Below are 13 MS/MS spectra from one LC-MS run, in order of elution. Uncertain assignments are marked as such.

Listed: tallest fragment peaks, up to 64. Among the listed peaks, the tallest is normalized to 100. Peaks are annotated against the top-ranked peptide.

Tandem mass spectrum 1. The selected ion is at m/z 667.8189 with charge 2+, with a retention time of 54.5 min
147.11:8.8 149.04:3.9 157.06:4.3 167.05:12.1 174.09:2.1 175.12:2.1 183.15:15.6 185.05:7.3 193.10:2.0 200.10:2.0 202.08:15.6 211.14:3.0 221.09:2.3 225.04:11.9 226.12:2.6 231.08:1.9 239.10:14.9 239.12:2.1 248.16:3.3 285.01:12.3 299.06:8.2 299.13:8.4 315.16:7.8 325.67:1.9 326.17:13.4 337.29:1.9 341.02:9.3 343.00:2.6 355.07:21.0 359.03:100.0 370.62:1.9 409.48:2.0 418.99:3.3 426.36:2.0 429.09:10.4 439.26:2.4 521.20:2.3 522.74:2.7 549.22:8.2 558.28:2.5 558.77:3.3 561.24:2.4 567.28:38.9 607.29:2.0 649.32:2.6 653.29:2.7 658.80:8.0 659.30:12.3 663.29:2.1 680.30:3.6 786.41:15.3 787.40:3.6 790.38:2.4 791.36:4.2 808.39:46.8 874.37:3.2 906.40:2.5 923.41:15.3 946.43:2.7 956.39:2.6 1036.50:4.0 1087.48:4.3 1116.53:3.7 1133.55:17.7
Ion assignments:
mz,ion
147.11,y1 +K
248.16,y2 +T
786.41,y7
923.41,y8 +D(na)
1036.50,y9 +I
1133.55,y10 +P
567.28,y10²⁺
202.08,b2 +SN
299.13,b3 +P
549.22,b5 +ID(na)
874.37,b8 +PNN
1087.48,b10 +VN
558.28,y5-NH3
906.40,y8-NH3
1116.53,y10-NH3
558.77,y10-NH3²⁺
185.05,b2-NH3
956.39,b9-NH3
174.09,a2
659.30,p-NH3²⁺
315.16,internal-VNT
Peptide: SNPIDPNNVNTK, carrying a sodium ion in place of a proton (+21.982 Da) at an undetermined site
Probability: 90%

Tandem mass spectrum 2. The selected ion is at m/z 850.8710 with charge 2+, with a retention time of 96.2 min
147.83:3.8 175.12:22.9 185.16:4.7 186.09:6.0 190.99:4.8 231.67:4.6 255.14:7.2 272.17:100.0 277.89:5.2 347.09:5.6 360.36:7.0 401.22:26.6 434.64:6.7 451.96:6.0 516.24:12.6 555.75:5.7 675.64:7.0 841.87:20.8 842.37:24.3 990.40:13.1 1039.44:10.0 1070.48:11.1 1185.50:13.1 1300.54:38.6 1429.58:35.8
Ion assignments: nothing assigned
Peptide: unassigned

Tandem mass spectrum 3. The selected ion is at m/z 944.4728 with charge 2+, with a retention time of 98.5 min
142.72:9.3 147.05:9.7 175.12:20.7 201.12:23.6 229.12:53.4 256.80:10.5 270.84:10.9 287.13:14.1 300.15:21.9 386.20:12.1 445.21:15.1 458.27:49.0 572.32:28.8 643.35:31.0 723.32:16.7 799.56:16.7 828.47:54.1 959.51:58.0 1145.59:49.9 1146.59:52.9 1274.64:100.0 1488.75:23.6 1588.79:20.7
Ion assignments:
mz,ion
175.12,y1 +R
458.27,y4 +PSV
572.32,y5 +N
643.35,y6 +A
828.47,y7 +K(cam)
959.51,y8 +M
1145.59,y9 +W
1274.64,y10 +E
1588.79,y13 +TNV
229.12,b2 +DI
300.15,b3 +A
201.12,a2
287.13,internal-ATN
386.20,internal-ATNV
1146.59,y9 M+1
Peptide: DIATNVEWMK(cam)ANPSVR
Probability: 75%
Other possibilities: other (25%)

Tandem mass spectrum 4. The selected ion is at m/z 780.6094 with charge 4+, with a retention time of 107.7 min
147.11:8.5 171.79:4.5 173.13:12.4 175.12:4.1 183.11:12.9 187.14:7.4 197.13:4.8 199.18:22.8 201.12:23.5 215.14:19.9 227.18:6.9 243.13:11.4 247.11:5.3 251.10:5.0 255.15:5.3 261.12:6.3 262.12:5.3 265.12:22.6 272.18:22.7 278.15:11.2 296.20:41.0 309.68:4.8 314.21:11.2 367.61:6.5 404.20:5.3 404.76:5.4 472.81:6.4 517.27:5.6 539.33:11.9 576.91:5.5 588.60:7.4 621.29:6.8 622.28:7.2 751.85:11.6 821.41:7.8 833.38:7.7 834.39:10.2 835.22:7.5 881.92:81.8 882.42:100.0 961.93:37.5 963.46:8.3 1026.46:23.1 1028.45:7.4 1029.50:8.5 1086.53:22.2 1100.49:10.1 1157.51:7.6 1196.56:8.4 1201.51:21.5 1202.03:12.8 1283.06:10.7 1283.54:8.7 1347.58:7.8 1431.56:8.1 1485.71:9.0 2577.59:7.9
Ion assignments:
mz,ion
147.11,y1 +K
278.15,y2 +M
621.29,y5 +DEV
821.41,y7 +TV
1029.50,y9 +HA
1086.53,y10 +G
751.85,y13²⁺ +C(cam)AK(cam)
833.38,y14²⁺ +Y
881.92,y15²⁺ +P
961.93,y16²⁺ +C(cam)
1026.46,y17²⁺ +E
1157.51,y19²⁺ +DF
201.12,b2 +VT
314.21,b3 +I
261.12,y2-NH3
1485.71,y13-NH3
183.11,b2-H2O
296.20,b3-H2O
173.13,a2
187.14,internal-TI-CO
197.13,internal-TI-H2O
199.18,internal-II-CO
215.14,internal-TI
227.18,internal-II
243.13,internal-IE
251.10,internal-YS
882.42,y15²⁺ M+1
Peptide: VTIIEYSDFEC(cam)PYC(cam)AK(cam)GHATVDEVMK
Probability: 75%
Other possibilities: other (25%)

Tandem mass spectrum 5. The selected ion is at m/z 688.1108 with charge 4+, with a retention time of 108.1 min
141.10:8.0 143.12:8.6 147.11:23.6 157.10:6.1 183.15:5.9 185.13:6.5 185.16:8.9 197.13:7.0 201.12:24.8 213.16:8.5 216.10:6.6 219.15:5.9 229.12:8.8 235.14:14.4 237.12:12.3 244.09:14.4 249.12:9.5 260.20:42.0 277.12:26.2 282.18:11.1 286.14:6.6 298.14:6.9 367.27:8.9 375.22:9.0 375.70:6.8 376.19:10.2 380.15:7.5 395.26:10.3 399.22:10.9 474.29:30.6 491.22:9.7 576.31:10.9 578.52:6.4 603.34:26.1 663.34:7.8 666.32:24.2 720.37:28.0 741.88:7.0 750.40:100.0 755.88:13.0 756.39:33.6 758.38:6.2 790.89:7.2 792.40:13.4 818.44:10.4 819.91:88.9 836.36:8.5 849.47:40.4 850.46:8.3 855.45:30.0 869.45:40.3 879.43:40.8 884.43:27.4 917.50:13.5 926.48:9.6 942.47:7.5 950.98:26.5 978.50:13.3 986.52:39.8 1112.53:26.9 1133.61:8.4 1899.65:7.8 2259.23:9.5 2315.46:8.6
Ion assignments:
mz,ion
147.11,y1 +K
260.20,y2 +L
375.22,y3 +D
474.29,y4 +V
603.34,y5 +E
750.40,y6 +F
375.70,y6²⁺
849.47,y7 +V
282.18,b3 +APL
395.26,b4 +I
663.34,b11²⁺
720.37,b12²⁺ +N
755.88,b13²⁺ +A
819.91,b15²⁺ +AG
869.45,b16²⁺ +V
950.98,b17²⁺ +Y
792.40,b21³⁺
576.31,y10-NH3²⁺
942.47,b17-NH3²⁺
141.10,a2
367.27,a4
157.10,internal-GV
201.12,internal-EV-CO
216.10,internal-NT
229.12,internal-EV
249.12,internal-FE-CO
277.12,internal-FE
376.19,internal-VFE
491.22,internal-FEVD
Peptide: APLITEK(cam)NTYHNAAGVYVFEVDLK
Probability: 60%
Other possibilities: APLITEKNTYH(cam)NAAGVYVFEVDLK (15%); other (25%)

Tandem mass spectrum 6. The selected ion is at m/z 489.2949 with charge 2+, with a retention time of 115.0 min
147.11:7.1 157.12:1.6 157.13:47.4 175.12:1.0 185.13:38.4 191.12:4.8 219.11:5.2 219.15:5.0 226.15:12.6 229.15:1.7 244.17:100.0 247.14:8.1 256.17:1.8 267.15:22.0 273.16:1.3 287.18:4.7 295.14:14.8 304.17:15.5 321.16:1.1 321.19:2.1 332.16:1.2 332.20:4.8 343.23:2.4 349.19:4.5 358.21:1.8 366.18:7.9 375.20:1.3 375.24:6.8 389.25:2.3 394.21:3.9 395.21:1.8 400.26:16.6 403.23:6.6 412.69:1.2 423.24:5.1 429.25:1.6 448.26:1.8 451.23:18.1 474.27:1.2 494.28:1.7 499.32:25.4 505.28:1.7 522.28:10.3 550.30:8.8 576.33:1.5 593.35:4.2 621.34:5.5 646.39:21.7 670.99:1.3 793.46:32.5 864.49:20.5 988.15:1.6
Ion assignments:
mz,ion
147.11,y1 +K
244.17,y2 +P
343.23,y3 +V
400.26,y4 +G
499.32,y5 +V
646.39,y6 +F
793.46,y7 +F
864.49,y8 +A
185.13,b2 +IA
332.20,b3 +F
226.15,y2-H2O
157.13,a2
191.12,internal-AF-CO
219.11,internal-AF
219.15,internal-FV-CO
247.14,internal-FV
256.17,internal-VGV
267.15,internal-FF-CO
295.14,internal-FF
304.17,internal-FVG
366.18,internal-AFF
394.21,internal-FFV
403.23,internal-FVGV
451.23,internal-FFVG
Peptide: IAFFVGVPK
Probability: 99%
Cleavages seen: 8 of 8; Order not fixed by the main ion series: none

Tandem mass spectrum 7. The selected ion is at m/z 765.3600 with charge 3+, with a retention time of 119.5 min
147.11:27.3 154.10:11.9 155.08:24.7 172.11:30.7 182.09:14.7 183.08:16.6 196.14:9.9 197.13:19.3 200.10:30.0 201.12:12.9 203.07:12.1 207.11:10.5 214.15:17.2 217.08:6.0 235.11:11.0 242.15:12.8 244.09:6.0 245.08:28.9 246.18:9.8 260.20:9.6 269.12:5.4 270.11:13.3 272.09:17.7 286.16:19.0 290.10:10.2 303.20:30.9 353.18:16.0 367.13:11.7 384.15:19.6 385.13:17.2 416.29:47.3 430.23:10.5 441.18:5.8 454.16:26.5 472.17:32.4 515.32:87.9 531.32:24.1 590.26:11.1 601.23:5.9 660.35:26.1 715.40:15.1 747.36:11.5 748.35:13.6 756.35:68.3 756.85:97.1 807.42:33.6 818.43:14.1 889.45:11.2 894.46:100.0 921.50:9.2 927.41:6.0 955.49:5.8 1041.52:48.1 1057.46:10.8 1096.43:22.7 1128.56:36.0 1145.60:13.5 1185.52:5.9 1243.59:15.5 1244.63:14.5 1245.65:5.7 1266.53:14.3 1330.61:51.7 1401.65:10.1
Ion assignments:
mz,ion
147.11,y1 +K
260.20,y2 +I
515.32,y5 +PGT
818.43,y8 +STD
955.49,y9 +H
242.15,b2 +QL
201.12,y4-NH3²⁺
353.18,b3-H2O
214.15,a2
Peptide: QLQ(deam)FGLMDM(ox)AWHSTDPGTIK selected as M+1
Probability: 40%
Other possibilities: Q(deam)LQFGLMDM(ox)AWHSTDPGTIK selected as M+1 (10%); other (50%)

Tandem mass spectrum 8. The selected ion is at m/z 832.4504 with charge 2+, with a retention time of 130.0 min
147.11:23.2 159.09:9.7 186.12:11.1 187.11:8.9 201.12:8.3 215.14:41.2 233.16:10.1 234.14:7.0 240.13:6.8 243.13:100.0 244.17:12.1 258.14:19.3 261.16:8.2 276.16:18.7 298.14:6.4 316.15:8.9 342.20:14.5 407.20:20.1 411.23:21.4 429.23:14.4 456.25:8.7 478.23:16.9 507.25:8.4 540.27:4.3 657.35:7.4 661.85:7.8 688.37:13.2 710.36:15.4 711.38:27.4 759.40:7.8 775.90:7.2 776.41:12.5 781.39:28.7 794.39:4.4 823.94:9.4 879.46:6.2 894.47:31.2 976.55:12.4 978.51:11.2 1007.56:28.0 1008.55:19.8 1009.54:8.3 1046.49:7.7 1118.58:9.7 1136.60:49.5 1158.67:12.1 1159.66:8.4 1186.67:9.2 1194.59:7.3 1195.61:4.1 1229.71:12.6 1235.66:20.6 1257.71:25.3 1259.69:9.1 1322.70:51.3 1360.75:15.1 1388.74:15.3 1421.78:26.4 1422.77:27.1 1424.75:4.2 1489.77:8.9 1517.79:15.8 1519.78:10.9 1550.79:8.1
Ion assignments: nothing assigned
Peptide: unidentified

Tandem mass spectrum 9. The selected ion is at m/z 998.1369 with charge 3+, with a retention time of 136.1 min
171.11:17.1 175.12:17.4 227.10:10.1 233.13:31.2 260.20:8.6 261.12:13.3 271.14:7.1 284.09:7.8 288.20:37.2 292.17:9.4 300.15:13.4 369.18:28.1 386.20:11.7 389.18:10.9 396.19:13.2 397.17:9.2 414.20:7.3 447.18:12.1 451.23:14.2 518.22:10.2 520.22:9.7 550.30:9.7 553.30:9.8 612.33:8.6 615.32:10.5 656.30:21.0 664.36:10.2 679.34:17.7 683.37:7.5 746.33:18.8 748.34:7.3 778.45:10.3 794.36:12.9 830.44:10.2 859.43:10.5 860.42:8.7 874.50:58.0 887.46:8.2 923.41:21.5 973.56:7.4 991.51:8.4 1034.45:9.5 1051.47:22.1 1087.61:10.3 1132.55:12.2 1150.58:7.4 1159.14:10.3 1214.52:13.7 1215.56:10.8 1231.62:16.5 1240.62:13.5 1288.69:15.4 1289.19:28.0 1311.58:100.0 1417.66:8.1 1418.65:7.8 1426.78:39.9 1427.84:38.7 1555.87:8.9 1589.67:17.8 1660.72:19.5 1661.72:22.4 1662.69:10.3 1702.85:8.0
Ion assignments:
mz,ion
175.12,y1 +R
451.23,y3 +FE
550.30,y4 +V
679.34,y5 +E
794.36,y6 +D
923.41,y7 +E
1051.47,y8 +Q
1214.52,y9 +Y
1311.58,y10 +P
656.30,y10²⁺
1589.67,y12 +YD
1660.72,y13 +A
171.11,b2 +VA
300.15,b3 +E
612.33,b6 +LAQ
683.37,b7 +A
830.44,b8 +F
887.46,b9 +G
1132.55,b11 +MN
1231.62,b12 +V
1034.45,y8-NH3
271.14,internal-AQA
389.18,internal-PYQ
447.18,internal-AYDP
1661.72,y13 M+1
Peptide: VAELAQAFGMNVVAYDPYQEDEVFER selected as M+2
Probability: 99%
Cleavages seen: 19 of 25; Order not fixed by the main ion series: V1-A2, L4-Q6, M10-N11, Y15-D16, F24-E25

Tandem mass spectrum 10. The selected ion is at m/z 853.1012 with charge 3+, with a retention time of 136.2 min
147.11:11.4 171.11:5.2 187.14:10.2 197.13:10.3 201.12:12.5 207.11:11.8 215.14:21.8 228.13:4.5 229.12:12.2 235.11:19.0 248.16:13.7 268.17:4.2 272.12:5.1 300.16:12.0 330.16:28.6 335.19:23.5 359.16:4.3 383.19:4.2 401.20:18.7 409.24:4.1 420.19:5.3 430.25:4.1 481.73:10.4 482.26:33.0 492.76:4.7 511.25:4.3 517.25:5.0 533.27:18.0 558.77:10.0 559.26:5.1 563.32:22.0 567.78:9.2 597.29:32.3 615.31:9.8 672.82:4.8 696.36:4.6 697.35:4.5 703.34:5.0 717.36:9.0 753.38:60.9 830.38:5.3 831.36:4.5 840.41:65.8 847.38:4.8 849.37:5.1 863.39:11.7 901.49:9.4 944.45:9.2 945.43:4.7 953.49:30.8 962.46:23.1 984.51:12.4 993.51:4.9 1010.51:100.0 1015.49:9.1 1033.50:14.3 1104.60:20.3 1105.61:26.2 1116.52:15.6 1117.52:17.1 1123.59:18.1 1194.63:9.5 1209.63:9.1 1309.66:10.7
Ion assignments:
mz,ion
147.11,y1 +K
248.16,y2 +T
335.19,y3 +S
482.26,y4 +F
597.29,y5 +D
696.36,y6 +V
753.38,y7 +G
840.41,y8 +S
953.49,y9 +L
1010.51,y10 +G
1123.59,y11 +L
1194.63,y12 +A
1309.66,y13 +D
201.12,b2 +IS
533.27,b5 +FNA
863.39,b8 +SEN
962.46,b9 +V
1033.50,b10 +A
944.45,b9-H2O
945.43,b9-NH3
1015.49,b10-H2O
1116.52,b11-H2O
1117.52,b11-NH3
171.11,internal-VA
187.14,internal-TL-CO
197.13,internal-TL-H2O
207.11,internal-SF-CO
215.14,internal-TL
229.12,internal-LD
235.11,internal-SF
272.12,internal-GVD
300.16,internal-LDA
330.16,internal-TLD
359.16,internal-SGVD
401.20,internal-ATLD
420.19,internal-SFNA
Peptide: ISFNASENVATLDALGLSGVDFSTK selected as M+1
Probability: 99%
Cleavages seen: 18 of 24; Order not fixed by the main ion series: I1-S2, F3-A5, S6-N8, T11-L12

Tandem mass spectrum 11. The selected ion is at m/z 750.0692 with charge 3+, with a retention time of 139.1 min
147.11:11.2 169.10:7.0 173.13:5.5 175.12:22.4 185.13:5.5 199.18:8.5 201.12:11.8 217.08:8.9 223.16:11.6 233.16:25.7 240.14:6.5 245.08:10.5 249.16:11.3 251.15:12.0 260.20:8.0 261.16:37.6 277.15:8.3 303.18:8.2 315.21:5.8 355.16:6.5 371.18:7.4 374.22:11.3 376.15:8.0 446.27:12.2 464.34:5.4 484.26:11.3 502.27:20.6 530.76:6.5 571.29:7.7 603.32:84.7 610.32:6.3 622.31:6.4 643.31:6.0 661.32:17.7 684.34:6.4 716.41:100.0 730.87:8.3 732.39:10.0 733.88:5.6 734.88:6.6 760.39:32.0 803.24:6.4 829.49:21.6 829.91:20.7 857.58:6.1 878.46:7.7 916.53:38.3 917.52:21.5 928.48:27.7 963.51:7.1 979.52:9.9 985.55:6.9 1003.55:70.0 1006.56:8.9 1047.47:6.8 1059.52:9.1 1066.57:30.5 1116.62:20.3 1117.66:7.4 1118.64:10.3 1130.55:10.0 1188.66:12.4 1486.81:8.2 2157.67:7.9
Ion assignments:
mz,ion
175.12,y1 +R
303.18,y2 +Q
374.22,y3 +A
502.27,y4 +Q
603.32,y5 +T
716.41,y6 +L
829.49,y7 +L
1003.55,y9 +SS
261.16,b2 +FL
484.26,y4-H2O
985.55,y9-H2O
878.46,y17-NH3²⁺
233.16,a2
169.10,internal-PA
173.13,internal-IS-CO
185.13,internal-AI
201.12,internal-IS
Peptide: FLVDNGVPAM(ox)AISSLLTQAQR selected as M+1
Probability: 98%
Cleavages seen: 9 of 20; Order not fixed by the main ion series: F1-L2, V3-I12

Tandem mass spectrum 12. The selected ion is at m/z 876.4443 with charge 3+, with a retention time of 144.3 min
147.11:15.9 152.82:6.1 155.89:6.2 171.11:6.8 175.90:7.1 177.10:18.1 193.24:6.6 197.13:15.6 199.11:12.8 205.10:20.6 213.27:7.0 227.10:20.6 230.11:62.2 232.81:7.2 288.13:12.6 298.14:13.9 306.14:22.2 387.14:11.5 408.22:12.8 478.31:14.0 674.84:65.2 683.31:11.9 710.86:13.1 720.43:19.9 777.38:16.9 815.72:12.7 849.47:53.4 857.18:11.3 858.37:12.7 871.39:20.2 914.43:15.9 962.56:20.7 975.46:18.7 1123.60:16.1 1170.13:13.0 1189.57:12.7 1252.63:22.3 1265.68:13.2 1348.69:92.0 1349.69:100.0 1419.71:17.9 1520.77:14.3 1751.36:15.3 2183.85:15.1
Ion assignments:
mz,ion
147.11,y1 +K
478.31,y4 +FAL
720.43,y6 +EL
849.47,y7 +E
962.56,y8 +L
1348.69,y11 +PEC(cam)
674.84,y11²⁺
1419.71,y12 +A
1520.77,y13 +T
205.10,b2 +GF
306.14,b3 +T
288.13,b3-H2O
975.46,b10-H2O
1189.57,b12-H2O
177.10,a2
171.11,internal-PT-CO
199.11,internal-PT
227.10,internal-PE
298.14,internal-APE
1349.69,y11 M+1
Peptide: GFTFDAGPTVITAPEC(cam)LEELFALK selected as M+1
Probability: 90%
Cleavages seen: 10 of 23; Order not fixed by the main ion series: G1-F2, F4-I11, P14-C16, E19-L20, F21-L23

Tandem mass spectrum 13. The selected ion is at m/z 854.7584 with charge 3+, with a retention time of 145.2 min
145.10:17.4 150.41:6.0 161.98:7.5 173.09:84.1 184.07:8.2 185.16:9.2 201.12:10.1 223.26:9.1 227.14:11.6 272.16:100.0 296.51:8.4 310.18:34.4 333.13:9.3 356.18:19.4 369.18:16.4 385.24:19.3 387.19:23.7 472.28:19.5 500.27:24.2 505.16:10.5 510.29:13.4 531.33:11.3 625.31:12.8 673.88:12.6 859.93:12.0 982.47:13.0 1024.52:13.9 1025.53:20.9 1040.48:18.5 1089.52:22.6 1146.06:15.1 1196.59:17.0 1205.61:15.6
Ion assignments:
mz,ion
310.18,y2 +YK
510.29,y4 +SL
625.31,y5 +D
1024.52,y9
982.47,y18²⁺
1089.52,y20²⁺ +VD
1146.06,y21²⁺ +I
173.09,b2 +TA
272.16,b3 +V
385.24,b4 +I
145.10,a2
201.12,internal-SL
Peptide: TAVIVDDMIDTAGTLTQAVDSLYK, carrying a sodium ion in place of a proton (+21.982 Da) at an undetermined site
Probability: 40%
Other possibilities: other (60%)

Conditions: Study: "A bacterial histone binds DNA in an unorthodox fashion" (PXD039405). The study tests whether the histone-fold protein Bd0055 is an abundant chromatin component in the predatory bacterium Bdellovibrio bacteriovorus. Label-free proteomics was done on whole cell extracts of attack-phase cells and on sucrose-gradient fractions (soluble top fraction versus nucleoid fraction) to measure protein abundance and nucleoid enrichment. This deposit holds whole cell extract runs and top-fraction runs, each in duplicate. Recorded for this sample: organism: Bdellovibrio bacteriovorus; material: cells; extract: whole cell extract; method: Q Exactive, HCD, 120 min gradient. Digest: trypsin. Acquired with HCD fragmentation.